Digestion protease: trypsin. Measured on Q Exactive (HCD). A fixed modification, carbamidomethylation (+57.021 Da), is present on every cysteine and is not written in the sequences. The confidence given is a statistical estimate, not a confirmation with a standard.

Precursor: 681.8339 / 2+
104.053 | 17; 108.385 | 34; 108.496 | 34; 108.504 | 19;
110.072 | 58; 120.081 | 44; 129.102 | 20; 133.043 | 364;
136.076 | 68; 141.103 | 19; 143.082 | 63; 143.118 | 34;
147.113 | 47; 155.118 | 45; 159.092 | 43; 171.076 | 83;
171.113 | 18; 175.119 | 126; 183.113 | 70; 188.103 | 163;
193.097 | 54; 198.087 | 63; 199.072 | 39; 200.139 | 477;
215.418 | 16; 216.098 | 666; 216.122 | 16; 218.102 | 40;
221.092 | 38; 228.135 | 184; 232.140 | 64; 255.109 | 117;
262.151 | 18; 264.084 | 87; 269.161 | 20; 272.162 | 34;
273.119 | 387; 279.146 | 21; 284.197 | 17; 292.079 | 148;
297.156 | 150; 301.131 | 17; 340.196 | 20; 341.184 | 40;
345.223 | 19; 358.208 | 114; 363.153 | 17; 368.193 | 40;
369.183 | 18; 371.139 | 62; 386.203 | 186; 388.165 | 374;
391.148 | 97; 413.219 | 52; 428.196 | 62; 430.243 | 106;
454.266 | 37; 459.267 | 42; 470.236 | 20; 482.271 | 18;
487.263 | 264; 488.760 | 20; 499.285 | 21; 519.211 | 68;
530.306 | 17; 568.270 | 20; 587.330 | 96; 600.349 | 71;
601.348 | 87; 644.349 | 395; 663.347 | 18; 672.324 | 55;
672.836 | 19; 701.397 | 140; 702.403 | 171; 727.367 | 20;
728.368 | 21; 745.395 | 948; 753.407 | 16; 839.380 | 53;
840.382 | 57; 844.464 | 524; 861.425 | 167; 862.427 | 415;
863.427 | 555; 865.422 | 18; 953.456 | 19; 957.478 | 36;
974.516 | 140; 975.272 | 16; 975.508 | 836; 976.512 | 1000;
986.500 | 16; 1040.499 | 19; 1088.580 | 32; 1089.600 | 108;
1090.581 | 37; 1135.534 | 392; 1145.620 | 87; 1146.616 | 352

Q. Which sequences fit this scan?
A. {"NLCMVTGGANLGR": "very high"}

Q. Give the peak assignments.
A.
104.053 → immonium M
133.043 → immonium C(cam)
175.119 → y1
198.087 → internal TGG-H2O
200.139 → a2
216.098 → internal TGG
228.135 → b2
232.140 → y2
345.223 → y3
371.139 → b3-NH3
388.165 → b3
391.148 → internal CMV
459.267 → y4
519.211 → b4
530.306 → y5
568.270 → y11^2+
587.330 → y6
644.349 → y7
672.836 → p-H2O^2+
728.368 → y8-NH3
745.395 → y8
844.464 → y9
975.508 → y10
976.512 → y10 isotope
1135.534 → y11

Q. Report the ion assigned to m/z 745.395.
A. The peak at m/z 745.395 belongs to y8, i.e. the last 8 residues (TGGANLGR), charge 1+.

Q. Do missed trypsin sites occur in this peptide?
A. The peptide contains none.

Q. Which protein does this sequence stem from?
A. Small ribosomal subunit protein eS4 (RPS4, P47836, Gallus gallus), residues 179 to 191; it is shared, with other genes numbering 14.

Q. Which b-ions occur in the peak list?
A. b2, b3 and b4.